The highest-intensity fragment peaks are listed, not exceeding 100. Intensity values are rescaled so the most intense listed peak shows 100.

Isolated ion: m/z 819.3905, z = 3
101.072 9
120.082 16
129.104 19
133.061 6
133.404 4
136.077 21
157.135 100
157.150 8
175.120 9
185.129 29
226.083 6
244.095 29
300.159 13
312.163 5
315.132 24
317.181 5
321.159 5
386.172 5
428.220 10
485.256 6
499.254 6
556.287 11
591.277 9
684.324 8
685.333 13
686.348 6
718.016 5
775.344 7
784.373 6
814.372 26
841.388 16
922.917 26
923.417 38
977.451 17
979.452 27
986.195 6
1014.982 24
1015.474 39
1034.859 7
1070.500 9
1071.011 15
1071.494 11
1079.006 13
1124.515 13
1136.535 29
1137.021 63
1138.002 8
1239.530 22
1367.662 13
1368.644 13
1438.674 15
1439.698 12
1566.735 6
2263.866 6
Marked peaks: [(101.072, "imm. Q"), (120.082, "imm. F"), (136.077, "imm. Y"), (157.135, "a(2)+"), (175.120, "y(1)+"), (185.129, "b(2)+"), (244.095, "int(DQ)"), (300.159, "b(3)+"), (315.132, "int(DQA)"), (321.159, "y(2)-NH3+"), (428.220, "b(4)+"), (485.256, "y(3)+"), (499.254, "b(5)+"), (556.287, "y(4)+"), (684.324, "y(10)++"), (685.333, "y(5)+"), (775.344, "y(12)-NH3++"), (814.372, "y(6)+"), (841.388, "y(13)++"), (922.917, "y(14)++"), (923.417, "y(14)++ M+1"), (977.451, "y(7)+"), (979.452, "y(15)++"), (1014.982, "y(16)++"), (1070.500, "y(17)-NH3++"), (1079.006, "y(17)++"), (1124.515, "y(8)+"), (1136.535, "y(18)++"), (1239.530, "y(9)+"), (1367.662, "y(10)+"), (1438.674, "y(11)+"), (1566.735, "y(12)+")]
Top hit: AIDQALYDQAKDFYEEAFYR (99%)
Mods: none
Formula: C113H158N26O36
Monoisotopic mass: 2455.1332 Da
Error: +6.7 ppm
Cleavages seen: 17 of 19
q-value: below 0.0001
From protein: nitrite reductase (cytochrome; ammonia-forming) (C3Y92_17155, A0A4P6HQ15)
Protein positions: 384-403
Neutral mass: 2455.150 Da
Residues whose order the peaks leave open: A1-I2, F18-Y19

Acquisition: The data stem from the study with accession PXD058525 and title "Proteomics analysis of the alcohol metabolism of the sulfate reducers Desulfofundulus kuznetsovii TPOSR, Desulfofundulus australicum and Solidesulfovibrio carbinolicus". Sample details: material: cells; genotype: wild type; treatment: electron donor: ethanol; dose: 20 mM; medium: sulfate basal medium with cobalt and vitamin B12; time: mid-exponential phase. The proteins had been digested by trypsin. Instrument used: Orbitrap Exploris 480. Fragmentation used: HCD.